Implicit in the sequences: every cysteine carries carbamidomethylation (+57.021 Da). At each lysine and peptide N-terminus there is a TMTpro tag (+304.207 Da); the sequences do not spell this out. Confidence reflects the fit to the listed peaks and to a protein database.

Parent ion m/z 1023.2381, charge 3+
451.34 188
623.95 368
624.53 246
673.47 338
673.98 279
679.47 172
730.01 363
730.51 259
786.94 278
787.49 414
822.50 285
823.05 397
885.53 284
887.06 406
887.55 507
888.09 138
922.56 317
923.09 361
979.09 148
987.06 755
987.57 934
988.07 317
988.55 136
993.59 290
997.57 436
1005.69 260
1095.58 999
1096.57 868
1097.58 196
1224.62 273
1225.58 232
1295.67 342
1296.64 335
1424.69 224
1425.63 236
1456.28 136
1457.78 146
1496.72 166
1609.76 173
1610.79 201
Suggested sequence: KAPLLDVLNAEAEPSAEELFFR (confidence 0.90)
Formula: C128[13C]14H225N29[15N]4O41
Theoretical neutral mass: 3066.6887 Da
Explained intensity: 56%
Bond coverage: 8 of 21
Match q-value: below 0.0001
From protein: Uncharacterized protein (KY5_4965, A0A291QEV2)
Location: 137-158
Protein's organism: Streptomyces formicae
Order not shown by the fragments: K1-D6, P14-R22
Peak labels: y3-H2O (451.34), b6(2+) (623.95), b7(2+) (673.47), b8(2+) (730.01), b9(2+) (787.49), b10(2+) or y6-H2O (822.50), b11(2+) (887.06), b12(2+) (922.56), b13(2+) (987.57), y9 (1095.58), y9 iso1 (1096.57), y10 (1224.62), y10 iso1 (1225.58), y11 (1295.67), y11 iso1 (1296.64), y12 (1424.69), y12 iso1 (1425.63), y14 (1609.76), y14 iso1 (1610.79)

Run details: The sample was sourced from Streptomyces formicae. Experimental condition: material: whole-cell biomass; medium: SFM agar; time: 5 days growth. Digested with trypsin. Setup: Orbitrap Eclipse, CID. MS2 resolution: low (0.5 m/z tolerance).